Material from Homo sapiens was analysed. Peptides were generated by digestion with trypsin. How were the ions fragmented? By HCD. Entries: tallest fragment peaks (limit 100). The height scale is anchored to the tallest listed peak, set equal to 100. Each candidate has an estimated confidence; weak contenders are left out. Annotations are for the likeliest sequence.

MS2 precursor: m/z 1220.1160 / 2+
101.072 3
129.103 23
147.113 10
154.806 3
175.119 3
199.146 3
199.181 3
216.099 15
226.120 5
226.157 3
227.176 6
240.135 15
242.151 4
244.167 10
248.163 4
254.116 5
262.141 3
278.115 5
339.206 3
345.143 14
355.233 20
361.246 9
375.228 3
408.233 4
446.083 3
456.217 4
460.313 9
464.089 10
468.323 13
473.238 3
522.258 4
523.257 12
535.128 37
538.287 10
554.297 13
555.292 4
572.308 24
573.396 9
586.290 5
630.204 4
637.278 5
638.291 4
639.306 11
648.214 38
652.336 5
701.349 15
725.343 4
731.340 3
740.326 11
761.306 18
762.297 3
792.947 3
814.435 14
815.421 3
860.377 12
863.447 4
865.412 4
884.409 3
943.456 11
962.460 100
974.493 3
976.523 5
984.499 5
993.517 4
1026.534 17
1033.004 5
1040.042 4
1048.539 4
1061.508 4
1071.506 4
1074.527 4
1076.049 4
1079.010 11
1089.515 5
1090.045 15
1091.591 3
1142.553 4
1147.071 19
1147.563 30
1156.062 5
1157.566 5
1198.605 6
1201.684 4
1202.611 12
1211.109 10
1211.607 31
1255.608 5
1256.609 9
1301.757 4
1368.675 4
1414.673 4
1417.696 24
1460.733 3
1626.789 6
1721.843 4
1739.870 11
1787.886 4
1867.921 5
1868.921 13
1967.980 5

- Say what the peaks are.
  101.07  immonium Q
129.10  y1-H2O
147.11  y1
216.10  b2
262.14  y2
345.14  b3
375.23  y3
456.22  b4-NH3
473.24  b4
538.29  y4
554.30  b5-H2O
572.31  b5
652.34  y5
701.35  b6
814.44  b7
1026.53  y8
1033.00  b17 2+
1147.07  b19 2+
1147.56  b19 2+ isotope
1211.11  parent-H2O 2+
1211.61  parent-NH3 2+
1255.61  y10
1368.68  y11
1721.84  y14-NH3
1787.89  b15
1867.92  y15

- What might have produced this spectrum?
  1. TNEKVELQELNDRFANYIDK (prob. 99%)